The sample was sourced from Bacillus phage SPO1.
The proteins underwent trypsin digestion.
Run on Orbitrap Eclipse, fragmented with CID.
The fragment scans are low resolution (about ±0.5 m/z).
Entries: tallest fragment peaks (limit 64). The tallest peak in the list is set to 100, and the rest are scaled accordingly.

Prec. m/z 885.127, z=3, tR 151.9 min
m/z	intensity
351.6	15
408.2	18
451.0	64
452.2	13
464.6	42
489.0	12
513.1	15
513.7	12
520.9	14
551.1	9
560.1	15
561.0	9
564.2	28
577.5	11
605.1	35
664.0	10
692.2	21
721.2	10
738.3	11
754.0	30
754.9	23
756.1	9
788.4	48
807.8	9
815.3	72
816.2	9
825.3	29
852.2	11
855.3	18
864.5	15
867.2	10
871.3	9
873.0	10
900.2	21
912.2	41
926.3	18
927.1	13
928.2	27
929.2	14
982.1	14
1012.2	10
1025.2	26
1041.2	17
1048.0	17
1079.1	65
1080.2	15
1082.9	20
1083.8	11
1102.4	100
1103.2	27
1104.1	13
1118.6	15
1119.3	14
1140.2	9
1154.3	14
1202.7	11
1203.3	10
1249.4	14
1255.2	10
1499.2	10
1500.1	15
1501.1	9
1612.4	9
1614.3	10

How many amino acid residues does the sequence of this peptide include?
Number of residues: 23.

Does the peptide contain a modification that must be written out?
Yes. On the peptide: a TMTpro tag on the N-terminus.

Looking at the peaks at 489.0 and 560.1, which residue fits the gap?
Here the gap is 71.1, a match for alanine (A) with its residue mass of 71.0.

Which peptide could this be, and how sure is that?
{"[+304.2071]-DANPILLIDEDDVTAGHAASVGR": "99%"}

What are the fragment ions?
b6++ = 464.6 | y5 = 489.0 | y11++ = 513.1 | y6 = 560.1 | b3 = 605.1 | y8 = 754.0 | b5 = 815.3 | b5 13C = 816.2 | y9 = 825.3 | b13++ = 864.5 | a6 = 900.2 | y10 = 926.3 | y10 13C = 927.1 | b6 = 928.2 | b6 13C = 929.2 | y11 = 1025.2 | b7 = 1041.2 | b18++ = 1082.9 | b19++ = 1118.6 | y12 = 1140.2 | b8 = 1154.3 | y13 = 1255.2 | y16 = 1612.4

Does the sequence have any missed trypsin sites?
Missed sites: 0.

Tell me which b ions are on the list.
b3, b5, b6, b7, b8, b13, b18 and b19.

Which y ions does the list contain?
y5, y6, y8, y9, y10, y11, y12, y13 and y16.